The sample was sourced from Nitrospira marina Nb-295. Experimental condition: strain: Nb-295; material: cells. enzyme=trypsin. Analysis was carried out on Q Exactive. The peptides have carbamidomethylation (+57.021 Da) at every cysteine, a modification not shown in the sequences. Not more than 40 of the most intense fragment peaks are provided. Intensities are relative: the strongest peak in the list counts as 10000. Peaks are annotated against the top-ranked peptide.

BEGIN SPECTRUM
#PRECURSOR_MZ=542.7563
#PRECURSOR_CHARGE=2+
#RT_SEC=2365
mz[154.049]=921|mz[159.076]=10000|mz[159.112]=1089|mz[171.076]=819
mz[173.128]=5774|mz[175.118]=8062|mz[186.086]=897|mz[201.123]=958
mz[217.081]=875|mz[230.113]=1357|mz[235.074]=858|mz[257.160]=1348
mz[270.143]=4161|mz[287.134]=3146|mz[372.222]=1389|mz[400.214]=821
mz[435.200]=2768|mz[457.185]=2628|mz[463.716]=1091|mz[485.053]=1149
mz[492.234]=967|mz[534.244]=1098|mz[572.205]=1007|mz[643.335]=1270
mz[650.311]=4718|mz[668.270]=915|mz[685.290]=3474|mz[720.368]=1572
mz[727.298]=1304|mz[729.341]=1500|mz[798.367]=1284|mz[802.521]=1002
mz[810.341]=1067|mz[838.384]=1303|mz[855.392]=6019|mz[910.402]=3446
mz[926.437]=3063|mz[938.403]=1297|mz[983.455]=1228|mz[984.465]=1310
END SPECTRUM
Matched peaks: 159.076 is b2; 855.392 is y7; 650.311 is b7; 685.290 is y5; 910.402 is a9; 287.134 is b4; 926.437 is y8; 435.200 is y3; 372.222 is a5; 230.113 is b3; 257.160 is y2-H2O; 984.465 is y9 iso1; 838.384 is y7-NH3; 938.403 is b9; 798.367 is y6; 983.455 is y9; 534.244 is precursor-NH3++; 463.716 is y8++; 810.341 is b8; 572.205 is y4; 492.234 is y9++; 668.270 is y5-NH3; 186.086 is int GAG; 400.214 is b5
First choice: TGAGILDCQK plus a sodium ion in place of a proton (+21.982 Da), site not determined
Assignment confidence: 0.90
Neutral mass: 1083.498 Da